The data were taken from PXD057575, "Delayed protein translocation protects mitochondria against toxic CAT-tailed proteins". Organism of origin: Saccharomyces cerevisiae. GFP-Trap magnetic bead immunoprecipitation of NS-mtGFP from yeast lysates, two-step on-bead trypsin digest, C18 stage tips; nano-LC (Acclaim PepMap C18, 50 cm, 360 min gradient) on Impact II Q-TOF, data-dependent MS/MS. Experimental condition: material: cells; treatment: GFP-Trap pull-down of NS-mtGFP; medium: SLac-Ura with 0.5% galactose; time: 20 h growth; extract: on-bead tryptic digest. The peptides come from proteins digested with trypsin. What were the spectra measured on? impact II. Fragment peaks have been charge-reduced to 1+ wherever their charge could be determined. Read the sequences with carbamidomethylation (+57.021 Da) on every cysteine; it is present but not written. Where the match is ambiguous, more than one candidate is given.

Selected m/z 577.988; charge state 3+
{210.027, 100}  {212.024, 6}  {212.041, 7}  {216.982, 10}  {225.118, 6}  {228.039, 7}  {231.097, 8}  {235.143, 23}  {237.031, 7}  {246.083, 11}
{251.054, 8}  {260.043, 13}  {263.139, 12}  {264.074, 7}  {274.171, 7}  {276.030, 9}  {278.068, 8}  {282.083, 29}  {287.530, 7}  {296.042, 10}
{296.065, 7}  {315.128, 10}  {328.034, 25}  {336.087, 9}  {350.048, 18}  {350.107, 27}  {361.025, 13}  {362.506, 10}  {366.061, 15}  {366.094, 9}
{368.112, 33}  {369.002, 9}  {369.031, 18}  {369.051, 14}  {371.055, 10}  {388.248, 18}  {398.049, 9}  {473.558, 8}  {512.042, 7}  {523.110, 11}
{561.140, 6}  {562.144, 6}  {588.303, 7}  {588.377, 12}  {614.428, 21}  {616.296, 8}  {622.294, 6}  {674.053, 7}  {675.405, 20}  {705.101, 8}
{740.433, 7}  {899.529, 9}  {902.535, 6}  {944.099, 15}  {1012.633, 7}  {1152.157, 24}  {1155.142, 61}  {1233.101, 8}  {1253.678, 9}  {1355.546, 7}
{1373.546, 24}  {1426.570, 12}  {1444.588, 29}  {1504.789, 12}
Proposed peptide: STGQEIITNLSTVAGLK, probability 0.90
Modifications: none
Elemental formula: C74H130N20O27
Calculated monoisotopic mass: 1730.9414 Da
Bonds covered: 4 of 16
Protein: U2 snRNP component HSH155 (HSH155, P49955)
Protein positions: 260-276
Taxon: Saccharomyces cerevisiae
Neutral mass: 1730.942 Da
Residues the ladder does not order: S1-I6, I7-T8, N9-L10, T12-K17
Identified fragments: {"y6": 588.377, "y7": 675.405, "y9": 902.535, "b6": 616.296, "a6": 588.303}